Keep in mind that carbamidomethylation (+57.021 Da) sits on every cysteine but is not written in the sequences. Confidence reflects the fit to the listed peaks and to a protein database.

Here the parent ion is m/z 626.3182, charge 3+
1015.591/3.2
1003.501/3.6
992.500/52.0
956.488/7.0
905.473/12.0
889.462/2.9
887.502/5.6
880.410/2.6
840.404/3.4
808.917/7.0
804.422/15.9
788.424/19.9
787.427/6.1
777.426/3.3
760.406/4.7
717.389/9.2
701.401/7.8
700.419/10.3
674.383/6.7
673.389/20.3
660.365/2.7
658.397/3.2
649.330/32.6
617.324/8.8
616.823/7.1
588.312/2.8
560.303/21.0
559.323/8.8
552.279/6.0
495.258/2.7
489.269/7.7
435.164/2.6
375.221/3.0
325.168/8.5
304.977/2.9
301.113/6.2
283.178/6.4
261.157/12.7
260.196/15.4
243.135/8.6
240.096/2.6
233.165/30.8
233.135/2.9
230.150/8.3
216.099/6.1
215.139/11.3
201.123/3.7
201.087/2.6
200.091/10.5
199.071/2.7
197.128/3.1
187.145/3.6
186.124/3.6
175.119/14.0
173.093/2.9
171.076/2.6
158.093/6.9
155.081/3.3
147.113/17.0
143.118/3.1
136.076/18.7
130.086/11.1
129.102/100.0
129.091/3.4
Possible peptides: {"TKTTLEAENTDLANDLK": "90%"}
PTMs: none
Chemical formula: C78H133N21O32
Error: -5.2 ppm
Backbone bonds with an ion: 9 of 16
Protein match: Myosin motor domain-containing protein (DPMN_026642, A0A9D4RDQ0)
Protein's organism: Dreissena polymorpha
Peaks accounted for:
mz,ion
147.113,y1
260.196,y2
375.221,y3
489.269,y4
560.303,y5
673.389,y6
889.462,y8
1003.501,y9
230.150,b2
129.102,y1-18
130.086,y1-17
301.113,int(AND)

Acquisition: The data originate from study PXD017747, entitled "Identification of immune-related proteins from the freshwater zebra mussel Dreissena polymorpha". The material is from Dreissena polymorpha. Proteins were subjected to digestion with trypsin. Instrument | Q Exactive HF.